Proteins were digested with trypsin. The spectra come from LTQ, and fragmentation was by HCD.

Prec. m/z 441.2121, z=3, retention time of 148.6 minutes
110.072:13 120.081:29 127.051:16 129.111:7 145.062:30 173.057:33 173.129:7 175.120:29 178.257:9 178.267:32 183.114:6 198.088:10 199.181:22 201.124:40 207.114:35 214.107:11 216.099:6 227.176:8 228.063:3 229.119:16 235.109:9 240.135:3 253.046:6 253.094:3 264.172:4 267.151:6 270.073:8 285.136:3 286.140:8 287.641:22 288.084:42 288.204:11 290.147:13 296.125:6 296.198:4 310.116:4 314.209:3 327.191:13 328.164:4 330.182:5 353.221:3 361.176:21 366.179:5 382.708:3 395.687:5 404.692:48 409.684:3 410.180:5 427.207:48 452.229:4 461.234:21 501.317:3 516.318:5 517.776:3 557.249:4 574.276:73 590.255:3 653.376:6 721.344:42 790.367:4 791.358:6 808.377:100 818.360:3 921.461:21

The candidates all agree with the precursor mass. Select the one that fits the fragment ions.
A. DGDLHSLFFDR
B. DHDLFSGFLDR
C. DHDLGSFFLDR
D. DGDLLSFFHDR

D, which is DGDLLSFFHDR.

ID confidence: 0.99
Identified fragments: 175.120 -> y1, 290.147 -> y2, 427.207 -> y3, 214.107 -> y3^2, 574.276 -> y4, 287.641 -> y4^2, 721.344 -> y5, 361.176 -> y5^2, 808.377 -> y6, 404.692 -> y6^2, 921.461 -> y7, 461.234 -> y7^2, 517.776 -> y8^2, 173.057 -> b2, 288.084 -> b3, 410.180 -> y3-NH3, 557.249 -> y4-NH3, 790.367 -> y6-H2O, 791.358 -> y6-NH3, 395.687 -> y6-H2O^2, 452.229 -> y7-H2O^2, 270.073 -> b3-H2O, 145.062 -> a2, 173.129 -> internal LS-CO, 183.114 -> internal LS-H2O, 199.181 -> internal LL-CO, 201.124 -> internal LS, 207.114 -> internal SF-CO, 227.176 -> internal LL, 229.119 -> internal DL, 235.109 -> internal SF, 253.094 -> internal HD, 285.136 -> internal FH, 286.140 -> internal GDL, 296.198 -> internal LLS-H2O, 314.209 -> internal LLS, 110.072 -> immonium H, 120.081 -> immonium F